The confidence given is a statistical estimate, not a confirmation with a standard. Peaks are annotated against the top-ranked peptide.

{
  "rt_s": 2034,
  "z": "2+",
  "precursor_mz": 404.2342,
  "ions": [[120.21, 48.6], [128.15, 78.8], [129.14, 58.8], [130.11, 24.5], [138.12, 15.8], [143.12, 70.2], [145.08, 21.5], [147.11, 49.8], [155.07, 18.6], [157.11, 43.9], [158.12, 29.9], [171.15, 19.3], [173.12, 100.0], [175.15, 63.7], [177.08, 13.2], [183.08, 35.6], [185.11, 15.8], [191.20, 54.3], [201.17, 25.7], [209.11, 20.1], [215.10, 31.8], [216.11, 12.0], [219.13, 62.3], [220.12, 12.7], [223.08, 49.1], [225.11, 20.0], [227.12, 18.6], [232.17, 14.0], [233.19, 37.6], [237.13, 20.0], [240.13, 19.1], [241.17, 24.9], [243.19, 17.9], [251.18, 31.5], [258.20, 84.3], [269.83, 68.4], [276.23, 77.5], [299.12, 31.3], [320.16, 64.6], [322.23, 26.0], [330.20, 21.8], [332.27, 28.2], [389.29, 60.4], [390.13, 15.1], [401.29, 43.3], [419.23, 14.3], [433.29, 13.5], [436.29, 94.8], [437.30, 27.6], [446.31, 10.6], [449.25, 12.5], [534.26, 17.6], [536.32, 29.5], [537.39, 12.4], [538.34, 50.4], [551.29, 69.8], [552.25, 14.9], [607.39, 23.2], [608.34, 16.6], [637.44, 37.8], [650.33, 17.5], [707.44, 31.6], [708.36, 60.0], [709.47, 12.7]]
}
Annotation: 147.11 (y1) | 276.23 (y2) | 389.29 (y3) | 536.32 (y4) | 607.39 (y5) | 708.36 (y6) | 201.17 (b2) | 419.23 (b4) | 183.08 (b2-H2O) | 173.12 (a2) | 120.21 (immonium F) | 390.13 (y3 isotope) | 537.39 (y4 isotope) | 709.47 (y6 isotope)
Best candidate: VTAFLEK
Confidence in the match: very strong, 99%
Modifications: none | Elemental formula: C38H62N8O11 | Precursor error: +0.1 ppm | Explained intensity: 25% | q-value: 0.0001 | Protein's organism: Mycolicibacterium smegmatis | Observed mass: 806.454 Da

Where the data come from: The sample comes from Mycolicibacterium smegmatis. Recorded for this sample: material: whole cells; medium: Middlebrook 7H9; time: mid-exponential phase (OD600 0.8); genotype: wild type. Peptides were generated by digestion with trypsin. The instrument was Orbitrap Fusion. Fragment masses are of low resolution, good to about 0.5 m/z.